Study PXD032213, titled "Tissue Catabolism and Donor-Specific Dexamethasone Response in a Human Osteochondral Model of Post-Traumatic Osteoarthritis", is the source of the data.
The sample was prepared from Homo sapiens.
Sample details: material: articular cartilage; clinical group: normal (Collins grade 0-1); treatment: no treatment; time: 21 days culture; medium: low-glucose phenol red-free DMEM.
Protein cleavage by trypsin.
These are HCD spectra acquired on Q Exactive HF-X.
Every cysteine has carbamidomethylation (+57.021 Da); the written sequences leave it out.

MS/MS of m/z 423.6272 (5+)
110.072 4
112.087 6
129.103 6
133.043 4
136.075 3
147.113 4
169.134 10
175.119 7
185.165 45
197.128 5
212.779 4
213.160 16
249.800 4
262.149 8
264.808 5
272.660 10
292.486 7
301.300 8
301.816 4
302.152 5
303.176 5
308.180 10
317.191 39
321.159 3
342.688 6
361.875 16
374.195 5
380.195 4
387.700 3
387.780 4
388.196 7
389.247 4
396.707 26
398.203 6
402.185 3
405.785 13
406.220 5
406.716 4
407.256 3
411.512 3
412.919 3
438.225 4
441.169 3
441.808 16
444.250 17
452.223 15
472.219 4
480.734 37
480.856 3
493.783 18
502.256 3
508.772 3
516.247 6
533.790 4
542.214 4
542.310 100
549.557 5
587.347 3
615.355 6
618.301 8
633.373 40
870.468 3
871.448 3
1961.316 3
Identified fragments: 175.12 (y1) | 618.30 (y5) | 387.70 (y6 2+) | 444.25 (y7 2+) | 493.78 (y8 2+) | 542.31 (y9 2+) | 361.88 (y9 3+) | 407.26 (b3) | 272.66 (b4 2+) | 615.36 (b5) | 308.18 (b5 2+) | 388.20 (b6 2+) | 452.22 (b7 2+) | 301.82 (b7 3+) | 480.73 (b8 2+) | 516.25 (b9 2+) | 870.47 (y7-NH3) | 533.79 (y9-NH3 2+) | 389.25 (b3-H2O) | 472.22 (b8-NH3 2+) | 169.13 (internal PV-CO) | 185.17 (internal VL-CO) | 197.13 (internal PV) | 213.16 (internal VL) | 110.07 (imm(H)) | 112.09 (imm(R-NH3)) | 133.04 (imm(C(cam)))
Peptide candidates: {"RLHHACQGAPVLRPSVCR": 0.99}
Monoisotopic mass: 2113.0898 Da; Explained intensity: 57%; Backbone bonds with an ion: 12 of 17; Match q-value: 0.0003; Protein: Fibroblast growth factor-binding protein 2 (FGFBP2, Q9BYJ0); Order not shown by the fragments: R1-H3, P14-C17